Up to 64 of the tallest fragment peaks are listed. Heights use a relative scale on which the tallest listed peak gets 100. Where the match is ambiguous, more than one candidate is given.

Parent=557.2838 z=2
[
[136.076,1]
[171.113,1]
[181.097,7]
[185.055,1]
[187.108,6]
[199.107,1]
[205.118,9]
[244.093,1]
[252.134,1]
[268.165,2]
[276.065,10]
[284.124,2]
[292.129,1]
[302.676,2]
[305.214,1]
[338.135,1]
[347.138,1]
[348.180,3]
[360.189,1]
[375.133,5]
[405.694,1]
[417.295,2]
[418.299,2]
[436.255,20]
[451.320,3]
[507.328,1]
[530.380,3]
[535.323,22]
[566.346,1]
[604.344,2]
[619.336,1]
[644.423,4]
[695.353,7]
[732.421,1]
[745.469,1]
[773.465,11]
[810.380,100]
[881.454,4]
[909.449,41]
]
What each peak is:
y2-H2O 187.108
y2 205.118
internal C[Carbamidomethyl]D 276.065
intact tag 305.214
internal VC[Carbamidomethyl]D 375.133
b1 436.255
a2 507.328
b2 535.323
b3 695.353
b4 810.380
a5 881.454
b5 909.449
Candidate: [TMTpro]-MVC[Carbamidomethyl]DVVS
How sure: very likely
Competing matches: none close
Chemical formula: C40[13C]7H81N9[15N]2O15S2 | Calculated monoisotopic mass: 1112.5531 Da | Error: -0.0 ppm | Matched intensity: 79% | Bond coverage: 5 of 6 | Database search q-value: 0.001 | Precursor neutral mass: 1112.553 Da | Order not shown by the fragments: V6-S7

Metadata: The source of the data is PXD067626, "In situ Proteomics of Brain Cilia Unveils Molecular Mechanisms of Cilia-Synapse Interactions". In terms of species, the sample is from Mus musculus. Conditions of this sample: extract: streptavidin-enriched biotinylated proteins; fraction: fraction 3. The enzyme used for digestion was trypsin. Fragmentation: HCD.